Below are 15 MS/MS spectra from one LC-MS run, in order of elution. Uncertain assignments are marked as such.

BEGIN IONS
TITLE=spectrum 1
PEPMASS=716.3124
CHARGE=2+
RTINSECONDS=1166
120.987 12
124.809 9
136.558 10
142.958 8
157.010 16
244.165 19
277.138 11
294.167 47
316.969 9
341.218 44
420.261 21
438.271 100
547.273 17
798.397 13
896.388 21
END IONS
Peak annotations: 244.165: y2+; 277.138: b2-NH3+; 294.167: b2+; 341.218: y3+; 420.261: y4-H2O+; 438.271: y4+; 547.273: b5-H3PO4+; 896.388: b8-H3PO4+
Hits: {"HRPSS(ph)PAT(ph)PPPK": "75%", "HRPS(ph)SPAT(ph)PPPK": "15%"}
The doubt is over which residue is modified.
Species: Mus musculus

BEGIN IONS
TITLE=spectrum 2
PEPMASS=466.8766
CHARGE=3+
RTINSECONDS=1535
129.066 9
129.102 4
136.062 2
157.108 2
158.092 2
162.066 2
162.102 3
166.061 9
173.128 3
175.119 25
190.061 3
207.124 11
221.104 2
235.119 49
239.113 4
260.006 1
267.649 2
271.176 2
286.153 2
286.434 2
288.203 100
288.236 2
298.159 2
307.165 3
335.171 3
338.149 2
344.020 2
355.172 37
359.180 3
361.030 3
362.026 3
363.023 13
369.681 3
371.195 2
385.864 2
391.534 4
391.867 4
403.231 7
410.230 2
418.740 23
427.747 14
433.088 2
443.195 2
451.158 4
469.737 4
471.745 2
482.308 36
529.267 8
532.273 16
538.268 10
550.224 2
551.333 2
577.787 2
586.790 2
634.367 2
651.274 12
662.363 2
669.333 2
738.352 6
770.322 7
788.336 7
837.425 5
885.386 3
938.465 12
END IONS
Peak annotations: 129.066: b2+; 157.108: y1-H2O+; 158.092: y1-NH3+; 175.119: y1+; 207.124: int. PH-CO; 221.104: int. HT-H2O; 235.119: int. PH; 239.113: int. HT; 271.176: y2-NH3+; 288.203: y2+; 335.171: y5++; 369.681: y6-H3PO4++; 403.231: y3+; 469.737: y8-H3PO4++; 532.273: y4+; 538.268: y9-H3PO4++; 586.790: y10-H3PO4++; 669.333: y5+; 738.352: y6-H3PO4+; 837.425: y7-H3PO4+; 938.465: y8-H3PO4+
Hits: {"GAPHTVS(ph)HEDIR": "99%"}
Molecular formula: C55H88N19O22P; Theoretical neutral mass: 1397.6089 Da; Bond coverage: 6 of 11; Species: Mus musculus

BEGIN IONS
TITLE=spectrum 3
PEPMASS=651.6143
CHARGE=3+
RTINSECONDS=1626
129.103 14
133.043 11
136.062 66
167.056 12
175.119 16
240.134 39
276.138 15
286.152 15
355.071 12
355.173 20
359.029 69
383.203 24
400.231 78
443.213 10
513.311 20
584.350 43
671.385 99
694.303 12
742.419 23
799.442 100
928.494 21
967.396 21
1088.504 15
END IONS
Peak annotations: 133.043: Imm-C(cam); 175.119: y1+; 286.152: b2+; 355.173: b3-H3PO4+; 383.203: y3-NH3+; 400.231: y3+; 513.311: y4+; 584.350: y5+; 671.385: y6+; 742.419: y7+; 799.442: y8+; 928.494: y9+; 1088.504: y10+
Hits: {"RES(ph)SHTSC(cam)EGASALPQR": "65%", "RESS(ph)HTSC(cam)EGASALPQR": "15%", "RESSHTS(ph)C(cam)EGASALPQR": "10%", "RESSHT(ph)SC(cam)EGASALPQR": "5%"}
The doubt is over which residue is modified.
Species: Mus musculus

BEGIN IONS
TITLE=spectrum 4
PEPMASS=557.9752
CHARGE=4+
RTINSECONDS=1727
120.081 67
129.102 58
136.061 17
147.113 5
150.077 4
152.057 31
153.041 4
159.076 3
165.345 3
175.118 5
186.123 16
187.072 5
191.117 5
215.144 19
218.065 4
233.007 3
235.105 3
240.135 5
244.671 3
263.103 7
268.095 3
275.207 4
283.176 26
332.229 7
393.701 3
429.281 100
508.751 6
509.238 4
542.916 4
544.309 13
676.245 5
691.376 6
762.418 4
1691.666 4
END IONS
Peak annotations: 120.081: Imm-F; 129.102: y1-H2O+; 147.113: y1+; 159.076: int. EG-CO; 186.123: int. GK; 187.072: int. EG; 215.144: y4++; 240.135: b2-H2O+; 263.103: int. FD; 275.207: y2+; 283.176: int. PGK; 332.229: y3+; 429.281: y4+; 544.309: y5+; 691.376: y6+; 762.418: y7+
Hits: {"EKEHC(cam)DS(ph)EGEADAFDPGKK": "90%"}
Molecular formula: C88H134N25O39PS; Theoretical neutral mass: 2227.8729 Da; Bond coverage: 7 of 18; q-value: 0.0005; Species: Mus musculus

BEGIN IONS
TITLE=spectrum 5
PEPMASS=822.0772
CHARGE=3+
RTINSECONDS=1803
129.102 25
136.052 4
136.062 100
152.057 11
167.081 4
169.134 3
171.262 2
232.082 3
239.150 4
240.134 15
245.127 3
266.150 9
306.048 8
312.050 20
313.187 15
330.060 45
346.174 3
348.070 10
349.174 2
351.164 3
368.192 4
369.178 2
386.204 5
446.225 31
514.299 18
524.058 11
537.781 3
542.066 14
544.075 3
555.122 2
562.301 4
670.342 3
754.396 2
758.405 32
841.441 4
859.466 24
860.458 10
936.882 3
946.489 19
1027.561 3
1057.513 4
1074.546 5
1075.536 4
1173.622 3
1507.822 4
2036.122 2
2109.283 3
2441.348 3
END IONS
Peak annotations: 129.102: y1-H2O+; 240.134: b2-H2O+; 313.187: int. PSK; 346.174: int. PFT; 349.174: y3+; 368.192: b3-H2O+; 369.178: b3-NH3+; 386.204: b3+; 446.225: y4+; 514.299: b4+; 537.781: y10++; 670.342: y13-H3PO4++; 754.396: b14-H3PO4++; 859.466: b7+; 946.489: y9+; 1027.561: b9+; 1057.513: y10-NH3+; 1074.546: y10+; 1173.622: y11+
Hits: {"KEQKPFTPAS(ph)PVQSTPSKPSDK": "99%"}
Molecular formula: C105H171N28O38P; Theoretical neutral mass: 2463.2047 Da; Bond coverage: 9 of 21; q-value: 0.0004; Species: Mus musculus

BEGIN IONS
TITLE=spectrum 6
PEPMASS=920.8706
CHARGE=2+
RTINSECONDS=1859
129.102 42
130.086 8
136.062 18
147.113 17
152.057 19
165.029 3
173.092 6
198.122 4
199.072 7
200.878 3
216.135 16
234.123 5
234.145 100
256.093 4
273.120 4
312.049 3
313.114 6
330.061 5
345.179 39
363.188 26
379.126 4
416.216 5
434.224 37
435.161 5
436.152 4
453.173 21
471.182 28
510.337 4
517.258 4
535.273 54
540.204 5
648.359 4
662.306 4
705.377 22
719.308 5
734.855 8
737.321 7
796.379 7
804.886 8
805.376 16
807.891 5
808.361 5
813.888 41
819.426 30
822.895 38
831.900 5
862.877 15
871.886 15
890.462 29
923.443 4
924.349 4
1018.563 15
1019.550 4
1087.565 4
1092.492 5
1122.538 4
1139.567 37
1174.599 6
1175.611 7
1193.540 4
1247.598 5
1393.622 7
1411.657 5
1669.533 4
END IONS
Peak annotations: 129.102: y1-H2O+; 130.086: y1-NH3+; 147.113: y1+; 173.092: int. TA; 216.135: y2-H2O+; 234.145: y2+; 273.120: b4+; 345.179: y3-H2O+; 363.188: y3+; 416.216: y4-H2O+; 434.224: y4+; 471.182: b6-H3PO4+; 517.258: y5-H2O+; 535.273: y5+; 648.359: y6+; 705.377: y7+; 819.426: y8+; 871.886: prec-H3PO4++; 890.462: y9+; 924.349: b10-H3PO4+; 1018.563: y10+; 1087.565: y11-H3PO4+; 1174.599: y12-H3PO4+; 1175.611: y12-H3PO4+ M+1
Hits: {"GTGGS(ph)ESS(ph)KANGLTAESK": "65%", "GTGGS(ph)ES(ph)SKANGLTAESK": "30%"}
The doubt is over which residue is modified.

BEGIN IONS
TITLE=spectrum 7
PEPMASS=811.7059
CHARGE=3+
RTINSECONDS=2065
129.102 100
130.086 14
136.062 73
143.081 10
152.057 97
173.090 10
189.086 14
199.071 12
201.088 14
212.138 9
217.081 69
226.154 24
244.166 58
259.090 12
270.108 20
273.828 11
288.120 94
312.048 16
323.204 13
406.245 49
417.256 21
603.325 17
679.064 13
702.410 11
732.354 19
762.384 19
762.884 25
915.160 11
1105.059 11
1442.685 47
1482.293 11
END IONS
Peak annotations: 129.102: y1-H2O+; 130.086: y1-NH3+; 189.086: a2+; 199.071: b2-H2O+; 217.081: b2+; 244.166: y5++; 270.108: b3-H2O+; 288.120: b3+; 323.204: int. PPK; 702.410: y7+; 1442.685: y14+
Hits: {"SEAAEPPKT(ph)PPPSC(cam)DSTNVAVAK": "40%", "SEAAEPPKTPPPSC(cam)DS(ph)TNVAVAK": "10%", "SEAAEPPKTPPPS(ph)C(cam)DSTNVAVAK": "5%"}
The doubt is over which residue is modified.

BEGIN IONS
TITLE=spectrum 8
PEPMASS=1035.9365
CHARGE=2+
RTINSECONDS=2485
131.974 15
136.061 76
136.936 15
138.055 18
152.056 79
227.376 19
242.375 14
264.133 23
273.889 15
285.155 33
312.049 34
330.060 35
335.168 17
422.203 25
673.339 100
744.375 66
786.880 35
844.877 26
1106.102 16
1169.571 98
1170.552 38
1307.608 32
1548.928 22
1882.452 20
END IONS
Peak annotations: 285.155: b3-H3PO4+; 673.339: y6+; 744.375: y7+; 844.877: y16++; 1169.571: y11+
Hits: {"KSS(ph)PPASS(ph)PQAEAPTGGWR": "40%", "KSS(ph)PPAS(ph)SPQAEAPTGGWR": "5%", "KS(ph)SPPASS(ph)PQAEAPTGGWR": "5%"}
The doubt is over which residue is modified.

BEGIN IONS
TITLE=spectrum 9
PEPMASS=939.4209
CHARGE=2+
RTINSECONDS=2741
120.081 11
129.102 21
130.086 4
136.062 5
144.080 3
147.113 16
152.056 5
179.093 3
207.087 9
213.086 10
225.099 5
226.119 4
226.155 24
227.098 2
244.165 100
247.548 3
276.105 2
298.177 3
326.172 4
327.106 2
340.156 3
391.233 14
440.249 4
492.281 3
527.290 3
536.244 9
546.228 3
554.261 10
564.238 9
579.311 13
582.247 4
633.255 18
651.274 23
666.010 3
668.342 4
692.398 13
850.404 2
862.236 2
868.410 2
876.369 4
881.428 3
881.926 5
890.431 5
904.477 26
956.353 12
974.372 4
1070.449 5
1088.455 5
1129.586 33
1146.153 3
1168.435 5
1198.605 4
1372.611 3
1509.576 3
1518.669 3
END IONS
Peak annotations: 120.081: Imm-F; 129.102: y1-H2O+; 130.086: y1-NH3+; 147.113: y1+; 207.087: int. SH-H2O; 213.086: int. PD; 225.099: int. SH; 226.119: int. PQ; 226.155: y2-H2O+; 244.165: y2+; 326.172: int. PDI; 391.233: y3+; 492.281: y4+; 564.238: b5-H2O+; 579.311: y5+; 582.247: b5+; 651.274: b6-H3PO4+; 668.342: y12-H3PO4++; 692.398: y6+; 890.431: prec-H3PO4++; 904.477: y8+; 956.353: b8-H2O+; 1088.455: b10-H3PO4+; 1129.586: y10+; 1168.435: b10-H2O+; 1198.605: y11-H3PO4+
Hits: {"ELDSHS(ph)PQPDISTFPK": "99%"}
Molecular formula: C79H121N20O31P; Theoretical neutral mass: 1876.8244 Da; Bond coverage: 9 of 15; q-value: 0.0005; Species: Mus musculus

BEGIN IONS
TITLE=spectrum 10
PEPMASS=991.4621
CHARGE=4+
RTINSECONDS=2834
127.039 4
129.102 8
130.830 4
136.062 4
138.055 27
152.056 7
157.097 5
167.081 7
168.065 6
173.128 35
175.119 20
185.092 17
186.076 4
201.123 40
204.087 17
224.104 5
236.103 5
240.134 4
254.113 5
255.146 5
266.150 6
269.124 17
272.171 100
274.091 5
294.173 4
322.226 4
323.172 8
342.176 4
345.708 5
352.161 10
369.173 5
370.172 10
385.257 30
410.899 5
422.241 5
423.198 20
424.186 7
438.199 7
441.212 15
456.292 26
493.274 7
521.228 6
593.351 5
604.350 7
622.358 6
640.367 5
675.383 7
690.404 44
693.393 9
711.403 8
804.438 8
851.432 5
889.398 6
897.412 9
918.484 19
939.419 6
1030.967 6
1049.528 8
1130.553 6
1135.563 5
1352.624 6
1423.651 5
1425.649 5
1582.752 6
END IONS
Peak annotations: 129.102: int. VG-CO; 157.097: int. VG; 167.081: int. PS-H2O; 173.128: a2+; 175.119: y1+; 185.092: int. PS; 201.123: b2+; 255.146: y2-NH3+; 269.124: int. PGN; 272.171: y2+; 345.708: y6++; 370.172: int. PGNT; 385.257: y3+; 441.212: int. PGNTA; 456.292: y4+; 593.351: y5+; 622.358: b7-H2O+; 640.367: b7+; 690.404: y6+; 693.393: b8-H2O+; 711.403: b8+; 804.438: y7+; 897.412: y17++; 918.484: y8+; 939.419: y18-NH3++; 1030.967: y20-H3PO4++; 1049.528: y9+; 1352.624: y12+
Hits: {"TVVGPSVAPGNTAPSPSSPTS(ph)PTPDGTASSEMNNPHAIPR": "45%", "TVVGPSVAPGNTAPS(ph)PSSPTSPTPDGTASSEMNNPHAIPR": "15%", "TVVGPSVAPGNTAPSPSSPTSPT(ph)PDGTASSEMNNPHAIPR": "10%", "TVVGPSVAPGNTAPSPSS(ph)PTSPTPDGTASSEMNNPHAIPR": "10%"}
The doubt is over which residue is modified.

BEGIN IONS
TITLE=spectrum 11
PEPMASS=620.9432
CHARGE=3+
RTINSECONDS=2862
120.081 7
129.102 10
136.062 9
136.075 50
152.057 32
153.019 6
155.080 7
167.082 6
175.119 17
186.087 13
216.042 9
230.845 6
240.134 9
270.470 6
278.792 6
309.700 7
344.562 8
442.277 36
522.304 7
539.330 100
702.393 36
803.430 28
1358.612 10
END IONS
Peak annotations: 136.075: Imm-Y; 175.119: y1+; 186.087: b2+; 442.277: y4+; 522.304: y5-NH3+; 539.330: y5+; 702.393: y6+
Hits: {"GQES(ph)EYGNITYPPAVR": "65%", "GQESEY(ph)GNITYPPAVR": "25%"}
The doubt is over which residue is modified.
Species: Mus musculus

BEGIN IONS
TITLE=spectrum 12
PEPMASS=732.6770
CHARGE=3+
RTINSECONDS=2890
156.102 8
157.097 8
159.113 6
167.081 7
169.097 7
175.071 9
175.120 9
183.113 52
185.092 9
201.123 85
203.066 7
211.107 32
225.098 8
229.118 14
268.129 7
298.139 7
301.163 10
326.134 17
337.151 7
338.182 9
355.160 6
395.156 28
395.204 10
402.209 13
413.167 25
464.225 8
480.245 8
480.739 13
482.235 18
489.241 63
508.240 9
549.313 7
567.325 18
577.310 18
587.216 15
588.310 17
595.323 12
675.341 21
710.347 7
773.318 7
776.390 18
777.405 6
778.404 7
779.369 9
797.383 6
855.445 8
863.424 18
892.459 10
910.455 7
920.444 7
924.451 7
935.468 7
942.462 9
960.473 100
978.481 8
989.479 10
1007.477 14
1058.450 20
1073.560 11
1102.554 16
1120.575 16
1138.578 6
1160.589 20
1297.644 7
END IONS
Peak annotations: 157.097: int. PS-CO; 167.081: int. PS-H2O; 175.071: int. DS-CO; 175.120: y1+; 185.092: int. PS; 201.123: a2+; 203.066: int. DS; 211.107: b2-H2O+; 225.098: int. HS; 229.118: b2+; 301.163: y3-H3PO4+; 326.134: b3-H2O+; 338.182: int. SIH; 395.204: int. GSIH; 402.209: y4-H3PO4+; 413.167: b4-H2O+; 480.739: y10-H3PO4++; 489.241: y5-H3PO4+; 587.216: y5+; 588.310: y6-H3PO4+; 675.341: y7-H3PO4+; 773.318: y7+; 776.390: y8-H3PO4+; 863.424: y9-H3PO4+; 920.444: b9-H2O+; 935.468: y19-H3PO4++; 960.473: y10-H3PO4+; 1007.477: b10-H2O+; 1058.450: y10+; 1073.560: y11-H3PO4+; 1120.575: b11-H2O+; 1138.578: b11+; 1160.589: y12-H3PO4+; 1297.644: y13-H3PO4+
Hits: {"EVDSLGSIHSIPSTSVSTGS(ph)R": "90%", "EVDSLGSIHSIPSTSVST(ph)GSR": "5%"}
The doubt is over which residue is modified.
Molecular formula: C87H147N26O38P; Theoretical neutral mass: 2195.0107 Da; Bond coverage: 5 of 20; Species: Mus musculus

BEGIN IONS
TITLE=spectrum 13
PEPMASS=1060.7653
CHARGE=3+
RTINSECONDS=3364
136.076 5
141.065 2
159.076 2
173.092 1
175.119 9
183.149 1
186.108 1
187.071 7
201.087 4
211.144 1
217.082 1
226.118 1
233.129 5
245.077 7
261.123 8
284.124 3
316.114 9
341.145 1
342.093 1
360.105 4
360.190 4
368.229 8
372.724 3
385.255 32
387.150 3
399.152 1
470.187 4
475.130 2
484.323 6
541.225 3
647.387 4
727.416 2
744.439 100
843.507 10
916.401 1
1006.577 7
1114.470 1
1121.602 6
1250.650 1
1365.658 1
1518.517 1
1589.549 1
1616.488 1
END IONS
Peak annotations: 136.076: Imm-Y; 159.076: a2+; 173.092: int. AT; 175.119: y1+; 183.149: int. PL-CO; 187.071: b2+; 201.087: int. EA; 211.144: int. PL; 217.082: int. DE-CO; 233.129: int. PY-CO; 245.077: int. DE; 261.123: int. PY; 316.114: b3+; 342.093: int. DED-H2O; 360.105: int. DED; 360.190: int. YVP; 368.229: y3-NH3+; 372.724: y6++; 385.255: y3+; 387.150: b4+; 470.187: b5-H2O+; 475.130: int. DEDD; 484.323: y4+; 541.225: b6-H2O+; 647.387: y5+; 727.416: y6-NH3+; 744.439: y6+; 843.507: y7+; 1006.577: y8+; 1114.470: b12-H3PO4+; 1121.602: y9+; 1250.650: y10+; 1365.658: y11+
Hits: {"ADEATAGGSRS(ph)EDEDEDDEDYVPYVPLR": "65%", "ADEATAGGS(ph)RSEDEDEDDEDYVPYVPLR": "20%", "ADEAT(ph)AGGSRSEDEDEDDEDYVPYVPLR": "10%"}
The doubt is over which residue is modified.
Species: Mus musculus

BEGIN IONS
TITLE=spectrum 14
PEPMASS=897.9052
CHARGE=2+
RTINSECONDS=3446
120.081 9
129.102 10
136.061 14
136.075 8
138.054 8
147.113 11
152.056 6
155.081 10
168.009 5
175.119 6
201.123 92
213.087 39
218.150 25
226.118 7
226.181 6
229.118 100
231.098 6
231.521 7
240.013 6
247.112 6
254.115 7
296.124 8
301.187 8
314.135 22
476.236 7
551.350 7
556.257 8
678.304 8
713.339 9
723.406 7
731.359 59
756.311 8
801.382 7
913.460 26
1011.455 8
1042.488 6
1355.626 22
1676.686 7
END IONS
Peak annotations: 129.102: y1-H2O+; 147.113: y1+; 155.081: int. PG; 201.123: a2+; 213.087: int. PD; 218.150: y2+; 229.118: b2+; 231.098: int. TE; 296.124: int. PDT-H2O; 314.135: int. PDT; 476.236: y4+; 731.359: y7+; 913.460: y9-H3PO4+; 1355.626: y13-H3PO4+
Hits: {"DLLPDTELS(ph)PGTEEAK": "99%"}
Molecular formula: C73H120N17O33P; Theoretical neutral mass: 1793.7972 Da; Bond coverage: 5 of 15; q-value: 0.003; Species: Mus musculus

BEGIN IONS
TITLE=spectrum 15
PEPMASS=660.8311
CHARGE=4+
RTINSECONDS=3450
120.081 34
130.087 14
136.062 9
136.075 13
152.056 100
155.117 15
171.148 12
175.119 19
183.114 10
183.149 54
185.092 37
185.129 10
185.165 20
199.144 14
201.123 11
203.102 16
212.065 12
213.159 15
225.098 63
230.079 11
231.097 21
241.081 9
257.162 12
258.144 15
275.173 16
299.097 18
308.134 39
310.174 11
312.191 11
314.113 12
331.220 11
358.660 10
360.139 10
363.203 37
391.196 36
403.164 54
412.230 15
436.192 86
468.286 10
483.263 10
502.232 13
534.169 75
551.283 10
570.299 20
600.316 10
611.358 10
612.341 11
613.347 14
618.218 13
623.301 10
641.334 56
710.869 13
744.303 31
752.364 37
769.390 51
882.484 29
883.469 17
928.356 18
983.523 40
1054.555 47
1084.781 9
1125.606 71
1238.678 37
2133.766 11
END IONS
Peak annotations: 130.087: y1-NH3+; 171.148: int. VV-CO; 185.092: int. TT-H2O; 185.129: int. IA; 185.165: int. VI-CO; 199.144: int. VV; 203.102: int. TT; 213.159: int. VI; 225.098: b2+; 231.097: int. TE; 257.162: y2-H2O+; 258.144: y2-NH3+; 275.173: y2+; 308.134: b3-H3PO4+; 312.191: int. PIT; 360.139: int. TEE; 412.230: y3+; 436.192: b4-H3PO4+; 483.263: y4+; 534.169: b4+; 570.299: y5+; 641.334: y6+; 744.303: b6+; 752.364: y7-NH3+; 769.390: y7+; 882.484: y8+; 983.523: y9+; 1054.555: y10+; 1125.606: y11+; 1238.678: y12+
Hits: {"SHT(ph)QPITTEEVVIAATLQASAHQK": "98%"}
Molecular formula: C110H183N32O41P; Theoretical neutral mass: 2639.2956 Da; Bond coverage: 14 of 23; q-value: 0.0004

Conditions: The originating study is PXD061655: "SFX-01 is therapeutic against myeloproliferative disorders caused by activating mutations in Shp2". The sample was prepared from Mus musculus. CD11b+ bone marrow cells lysed in 8 M urea with phosphatase inhibitors; 110 µg protein trypsin-digested; desalting and TiO2 phosphopeptide enrichment on AssayMAP Bravo; nanoLC (60 min gradient) on Q Exactive Plus, data-dependent top15. Experimental condition: material: CD11b+ myeloid bone marrow cells; genotype: Ptpn11 D61G heterozygous; time: 2 h; medium: serum-free medium; extract: TiO2-enriched phosphopeptides. Enzymatic digestion was performed using trypsin.